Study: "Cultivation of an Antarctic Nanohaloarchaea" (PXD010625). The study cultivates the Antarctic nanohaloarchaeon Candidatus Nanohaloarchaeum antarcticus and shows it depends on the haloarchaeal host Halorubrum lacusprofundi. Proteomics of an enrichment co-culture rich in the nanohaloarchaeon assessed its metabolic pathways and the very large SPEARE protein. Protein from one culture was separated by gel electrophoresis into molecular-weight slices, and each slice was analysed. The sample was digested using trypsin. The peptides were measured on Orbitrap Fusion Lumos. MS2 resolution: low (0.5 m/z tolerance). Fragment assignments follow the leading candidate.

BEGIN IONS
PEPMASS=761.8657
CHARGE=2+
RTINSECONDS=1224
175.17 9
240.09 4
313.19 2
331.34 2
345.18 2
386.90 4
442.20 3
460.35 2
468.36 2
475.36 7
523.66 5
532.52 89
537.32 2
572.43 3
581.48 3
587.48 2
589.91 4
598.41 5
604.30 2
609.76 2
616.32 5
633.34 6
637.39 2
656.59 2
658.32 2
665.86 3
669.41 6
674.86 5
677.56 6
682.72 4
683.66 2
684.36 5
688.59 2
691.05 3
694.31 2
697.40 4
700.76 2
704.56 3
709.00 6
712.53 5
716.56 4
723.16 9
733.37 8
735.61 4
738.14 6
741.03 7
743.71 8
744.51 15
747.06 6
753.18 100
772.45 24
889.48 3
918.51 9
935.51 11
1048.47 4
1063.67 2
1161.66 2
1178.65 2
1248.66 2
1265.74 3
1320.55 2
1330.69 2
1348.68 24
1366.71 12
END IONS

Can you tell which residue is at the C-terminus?
Arginine, i.e. R.

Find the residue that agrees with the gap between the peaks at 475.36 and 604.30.
The interval measures 128.94 and matches glutamate (E), residue mass 129.04.

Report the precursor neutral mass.
Evaluating 2 × (m/z − 1.00728) gives 1521.717 Da.

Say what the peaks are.
y1	175.17
y2	331.34
y4	475.36
y5	604.30
y7	772.45
y7++	386.90
y8	935.51
y8++	468.36
y9	1063.67
y9++	532.52
y10	1178.65
y10++	589.91
y11	1265.74
y11++	633.34
y12++	697.40
b3	345.18
b9	1048.47
b12	1348.68
y2-H2O	313.19
y6-NH3	658.32
y8-NH3	918.51
y10-NH3	1161.66
y11-NH3	1248.66
b2-H2O	240.09
b4-H2O	442.20
b6-H2O	733.37
b12-H2O	1330.69
precursor-H2O++	753.18

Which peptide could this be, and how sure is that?
(+42.01)-SQSDKYPAESGRR
Assignment confidence: 0.99

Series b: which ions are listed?
b3, b9 and b12.

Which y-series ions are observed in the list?
y1, y2, y4, y5, y7, y8, y9, y10, y11 and y12.

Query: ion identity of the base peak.
m/z 753.18 is identified as precursor-H2O++, representing the whole peptide after loss of water.